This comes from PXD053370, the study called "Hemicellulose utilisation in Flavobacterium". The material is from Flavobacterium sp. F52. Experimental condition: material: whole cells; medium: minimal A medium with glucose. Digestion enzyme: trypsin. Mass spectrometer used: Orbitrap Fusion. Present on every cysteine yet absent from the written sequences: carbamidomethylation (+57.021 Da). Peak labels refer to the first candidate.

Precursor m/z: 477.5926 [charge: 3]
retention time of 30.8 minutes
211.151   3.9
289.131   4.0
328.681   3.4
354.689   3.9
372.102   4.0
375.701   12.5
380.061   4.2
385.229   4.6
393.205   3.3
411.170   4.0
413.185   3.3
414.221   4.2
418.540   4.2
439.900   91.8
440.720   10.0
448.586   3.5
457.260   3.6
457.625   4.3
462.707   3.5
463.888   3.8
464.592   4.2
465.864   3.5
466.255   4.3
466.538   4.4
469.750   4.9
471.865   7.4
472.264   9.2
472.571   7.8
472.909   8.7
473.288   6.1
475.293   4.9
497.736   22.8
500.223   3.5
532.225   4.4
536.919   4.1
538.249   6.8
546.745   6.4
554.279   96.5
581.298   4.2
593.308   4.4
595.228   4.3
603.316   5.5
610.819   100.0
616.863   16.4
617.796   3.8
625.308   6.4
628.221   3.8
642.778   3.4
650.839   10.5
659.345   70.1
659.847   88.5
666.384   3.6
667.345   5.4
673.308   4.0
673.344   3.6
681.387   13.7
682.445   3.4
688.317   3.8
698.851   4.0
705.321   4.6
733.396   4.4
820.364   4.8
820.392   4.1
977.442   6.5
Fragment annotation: y4 at 473.288, y6^2 +YN at 375.701, y8^2 +DE at 497.736, y9^2 +L at 554.279, y10^2 +L at 610.819, y11^2 +P at 659.345, y11^3 at 439.900, y3-17 at 385.229, y8-17 at 977.442, y11^2 13C at 659.847
Candidate: LPLLDEYNAARR
Posterior probability: 0.99
Alternatives: none
Mods: none; Formula: C63H103N19O19; Precursor error: -8.2 ppm; Bond coverage: 6 of 11; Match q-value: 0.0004